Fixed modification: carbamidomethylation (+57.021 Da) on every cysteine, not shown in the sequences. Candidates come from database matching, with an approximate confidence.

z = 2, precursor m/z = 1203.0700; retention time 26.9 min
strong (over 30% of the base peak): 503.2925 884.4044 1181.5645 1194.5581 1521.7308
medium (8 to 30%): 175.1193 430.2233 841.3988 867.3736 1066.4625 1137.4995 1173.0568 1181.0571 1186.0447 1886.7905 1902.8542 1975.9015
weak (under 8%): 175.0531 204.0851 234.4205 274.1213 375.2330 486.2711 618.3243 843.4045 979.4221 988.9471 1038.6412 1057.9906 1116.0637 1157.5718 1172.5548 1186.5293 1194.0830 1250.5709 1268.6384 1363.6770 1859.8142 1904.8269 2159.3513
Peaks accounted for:
y1 +R 175.1193
y3 +TV 375.2330
y4 +Q 503.2925
y5 +D 618.3243
y8 +CSN 979.4221
y9 +S 1066.4625
y10 +A 1137.4995
y11 +I 1250.5709
y12 +L 1363.6770
y14 +GT 1521.7308
y18 1975.9015
y20^2 +VR 1116.0637
b1 +[+43.0058]-M 175.0531
b2 +V 274.1213
b3 +R 430.2233
b7 884.4044
b11 1268.6384
b17 1902.8542
y4-NH3 486.2711
y19-NH3^2 1057.9906
b7-NH3 867.3736
parent-H2O^2 1194.0830
parent-NH3^2 1194.5581
Candidates:
1. [+43.0058]-MVRPNQDGTLIASCSNDQTVR | 99%
Mods: carbamylation on the N-terminus
Precursor error: +1.3 ppm
Backbone bonds with an ion: 13 of 20
Protein's organism: Homo sapiens
Neutral mass: 2404.125 Da

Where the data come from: Sampled organism(s): Homo sapiens. Sample details: material: lung tissue; clinical group: lung squamous cell carcinoma tumor; method: label-free LC-MS/MS, Q Exactive, basic reversed-phase fractionation; fraction: bRPLC fraction 12. The protease here was trypsin. Dissociation method: HCD.